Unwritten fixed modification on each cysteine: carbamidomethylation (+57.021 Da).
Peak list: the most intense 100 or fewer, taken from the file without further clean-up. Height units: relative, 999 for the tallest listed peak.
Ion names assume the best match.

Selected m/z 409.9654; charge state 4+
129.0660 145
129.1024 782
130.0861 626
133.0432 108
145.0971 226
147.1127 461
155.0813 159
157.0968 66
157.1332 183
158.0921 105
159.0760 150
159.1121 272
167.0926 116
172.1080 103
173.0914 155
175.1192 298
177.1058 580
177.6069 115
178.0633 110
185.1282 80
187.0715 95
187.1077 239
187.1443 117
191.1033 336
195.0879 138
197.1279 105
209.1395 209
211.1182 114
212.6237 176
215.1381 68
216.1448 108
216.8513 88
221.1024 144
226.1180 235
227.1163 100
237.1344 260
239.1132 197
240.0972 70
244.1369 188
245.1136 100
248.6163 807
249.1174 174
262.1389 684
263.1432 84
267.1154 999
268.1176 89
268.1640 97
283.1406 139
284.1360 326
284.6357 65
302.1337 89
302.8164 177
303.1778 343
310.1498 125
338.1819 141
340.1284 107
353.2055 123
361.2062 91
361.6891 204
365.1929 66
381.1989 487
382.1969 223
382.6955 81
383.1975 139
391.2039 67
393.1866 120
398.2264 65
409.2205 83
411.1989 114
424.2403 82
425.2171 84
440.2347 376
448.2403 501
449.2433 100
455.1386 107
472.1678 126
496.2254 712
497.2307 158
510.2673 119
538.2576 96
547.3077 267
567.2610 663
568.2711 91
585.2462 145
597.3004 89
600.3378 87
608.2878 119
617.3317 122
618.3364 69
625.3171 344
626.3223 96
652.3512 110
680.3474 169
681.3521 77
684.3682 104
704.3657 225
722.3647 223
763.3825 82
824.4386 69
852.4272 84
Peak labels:
147.1127: y1 +K
262.1389: y2 +D
361.2062: y3 +V
448.2403: y4 +S
547.3077: y5 +V
684.3682: y6 +H
244.1369: b2 +RS
381.1989: b3 +H
191.1033: b3²⁺
496.2254: b4 +D
248.6163: b4²⁺
567.2610: b5 +A
284.1360: b5²⁺
680.3474: b6 +L
391.2039: b7²⁺ +T
852.4272: b8 +A
129.1024: y1-H2O
130.0861: y1-NH3
245.1136: y2-NH3
227.1163: b2-NH3
763.3825: b7-H2O
382.1969: b7-H2O²⁺
216.1448: a2
353.2055: a3
652.3512: a6
824.4386: a8
302.1337: int(SVD)
310.1498: int(ATH)
338.1819: int(THV)
409.2205: int(ATHV)
411.1989: int(TATH)
425.2171: int(THVS)
249.1174: b4²⁺ 13C
263.1432: y2 13C
284.6357: b5²⁺ 13C
382.6955: b7-H2O²⁺ 13C
449.2433: y4 13C
497.2307: b4 13C
681.3521: b6 13C
Best hit: RSHDALTATHVSVDK [very high]
Monoisotopic mass: 1635.8329 Da
Precursor error: -0.2 ppm
Intensity explained: 48%
Protein: Large ribosomal subunit protein bL32 (rpmF, B4ETC5)
Location: 17-31
Organism: Proteus mirabilis
Observed mass: 1635.832 Da
Order not shown by the fragments: R1-S2

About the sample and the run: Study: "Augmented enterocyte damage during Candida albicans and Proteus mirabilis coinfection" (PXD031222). The study covers Candida albicans and Proteus mirabilis HI4320. The sample: strain: HI4320; medium: KBM cell culture medium; treatment: none (unconditioned medium); time: 5 h. Peptides were generated by digestion with trypsin. The instrument in this experiment was Q Exactive HF.